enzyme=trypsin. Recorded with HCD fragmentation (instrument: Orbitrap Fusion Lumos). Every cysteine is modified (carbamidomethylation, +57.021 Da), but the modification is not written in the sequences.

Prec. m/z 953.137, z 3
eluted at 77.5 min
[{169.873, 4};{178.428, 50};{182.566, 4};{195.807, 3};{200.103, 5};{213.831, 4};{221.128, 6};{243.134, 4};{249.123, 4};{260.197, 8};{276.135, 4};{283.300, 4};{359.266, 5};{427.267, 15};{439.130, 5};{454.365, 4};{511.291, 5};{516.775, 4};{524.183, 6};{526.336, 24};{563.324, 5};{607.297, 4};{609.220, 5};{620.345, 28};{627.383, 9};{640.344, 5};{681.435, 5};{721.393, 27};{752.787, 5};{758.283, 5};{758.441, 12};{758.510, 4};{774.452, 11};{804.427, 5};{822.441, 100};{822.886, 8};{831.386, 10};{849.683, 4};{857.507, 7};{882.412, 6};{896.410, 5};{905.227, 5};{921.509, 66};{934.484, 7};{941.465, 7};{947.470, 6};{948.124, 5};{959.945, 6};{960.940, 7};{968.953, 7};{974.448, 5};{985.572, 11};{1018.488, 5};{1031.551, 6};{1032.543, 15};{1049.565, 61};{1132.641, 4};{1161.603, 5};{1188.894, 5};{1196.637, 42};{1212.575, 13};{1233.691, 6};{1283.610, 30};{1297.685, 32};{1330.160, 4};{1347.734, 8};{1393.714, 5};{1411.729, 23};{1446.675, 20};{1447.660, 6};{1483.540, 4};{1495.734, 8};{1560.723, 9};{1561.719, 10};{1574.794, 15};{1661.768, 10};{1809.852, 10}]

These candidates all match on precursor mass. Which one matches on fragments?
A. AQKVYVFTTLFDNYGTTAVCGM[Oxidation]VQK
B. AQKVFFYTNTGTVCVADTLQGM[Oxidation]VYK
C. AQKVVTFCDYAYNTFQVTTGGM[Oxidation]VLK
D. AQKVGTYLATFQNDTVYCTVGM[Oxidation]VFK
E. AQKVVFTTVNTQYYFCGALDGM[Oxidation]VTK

AQKVVTFCDYAYNTFQVTTGGM[Oxidation]VLK, candidate C. Series b and y, matched ions: 3 for A, 3 for B, 26 for C, 2 for D and 5 for E.

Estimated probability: 0.99
What each peak is: 260.197 is y2; 359.266 is y3; 563.324 is y5; 620.345 is y6; 721.393 is y7; 822.441 is y8; 921.509 is y9; 1049.565 is y10; 1196.637 is y11; 1297.685 is y12; 1411.729 is y13; 1574.794 is y14; 200.103 is b2; 427.267 is b4; 526.336 is b5; 627.383 is b6; 774.452 is b7; 934.484 is b8; 1212.575 is b10; 1283.610 is b11; 1446.675 is b12; 1560.723 is b13; 1661.768 is b14; 831.386 is b14²⁺; 968.953 is b16²⁺; 1018.488 is b17²⁺; 758.441 is y8-CH4SO; 804.427 is y8-H2O; 857.507 is y9-CH4SO; 985.572 is y10-CH4SO; 1031.551 is y10-H2O; 1032.543 is y10-NH3; 516.775 is y10-NH3²⁺; 1132.641 is y11-CH4SO; 1233.691 is y12-CH4SO; 640.344 is y12-H2O²⁺; 1347.734 is y13-CH4SO; 1393.714 is y13-H2O; 896.410 is b15-NH3²⁺; 959.945 is b16-H2O²⁺; 947.470 is parent-NH3³⁺; 221.128 is internal TF-CO; 249.123 is internal TF; 276.135 is internal FQ; 439.130 is internal CDY; 524.183 is internal TFCD; 1561.719 is b13 13C